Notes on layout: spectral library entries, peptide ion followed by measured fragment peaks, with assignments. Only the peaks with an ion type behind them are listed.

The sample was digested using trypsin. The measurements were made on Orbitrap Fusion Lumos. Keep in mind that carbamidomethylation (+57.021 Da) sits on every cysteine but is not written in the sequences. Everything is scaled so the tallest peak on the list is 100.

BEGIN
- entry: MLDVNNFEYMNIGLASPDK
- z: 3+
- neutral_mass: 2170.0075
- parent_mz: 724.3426
mz;I(rel);label
217.137;21.0;a2
242.150;24.1;GLA internal
246.091;9.6;MN internal
359.193;43.1;y3
360.160;13.6;b3
446.226;31.6;y4
517.263;23.0;y5
630.347;11.4;y6
687.314;10.3;b6
687.368;100.0;y7
800.453;17.7;y8
834.384;8.4;b7
914.496;31.8;y9
946.399;11.4;b8-NH3
963.425;14.8;b8
1028.504;6.9;y10-NH3
1045.536;13.2;y10
1126.490;9.9;b9
1191.566;8.1;y11-NH3
1208.599;14.4;y11
END
Reliability: 0.99